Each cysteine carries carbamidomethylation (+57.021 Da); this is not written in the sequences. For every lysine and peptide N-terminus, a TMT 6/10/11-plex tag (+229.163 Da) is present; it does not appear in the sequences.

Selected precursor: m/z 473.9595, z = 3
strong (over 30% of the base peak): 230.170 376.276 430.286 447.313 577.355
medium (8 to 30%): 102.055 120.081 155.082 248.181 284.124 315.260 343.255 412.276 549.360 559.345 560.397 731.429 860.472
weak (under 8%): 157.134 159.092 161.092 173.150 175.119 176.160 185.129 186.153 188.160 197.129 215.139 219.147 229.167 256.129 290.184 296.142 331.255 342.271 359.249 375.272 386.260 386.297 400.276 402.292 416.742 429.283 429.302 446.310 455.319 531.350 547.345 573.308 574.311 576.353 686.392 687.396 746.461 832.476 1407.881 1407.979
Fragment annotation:
- 376.276: y1
- 447.313: y2
- 560.397: y3
- 746.461: y5
- 343.255: b1
- 430.286: b2
- 577.355: b3
- 731.429: b5
- 860.472: b6
- 359.249: y1-NH3
- 429.302: y2-H2O
- 412.276: b2-H2O
- 559.345: b3-H2O
- 315.260: a1
- 402.292: a2
- 549.360: a3
- 832.476: a6
- 155.082: internal PG
- 157.134: internal LA-CO
- 185.129: internal LA
- 284.124: internal PGE
- 102.055: imm(E)
- 120.081: imm(F)
- 230.170: cleaved tag
Possible identities:
- ISFPGELAK (confident)
Chemical formula: C61[13C]8H112N12[15N]2O17
Calculated mass: 1418.8539 Da
Precursor mass error: +2.0 ppm
Bond coverage: 8 of 8
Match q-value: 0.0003
Species: Emiliania huxleyi
Observed mass: 1418.857 Da
Residues the ladder does not order: none

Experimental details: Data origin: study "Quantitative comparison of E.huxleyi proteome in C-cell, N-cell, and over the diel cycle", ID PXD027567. The sample was prepared from Emiliania huxleyi. Protease for the digest: trypsin. The fragmentation method was HCD, and the measurements were made on Q Exactive HF.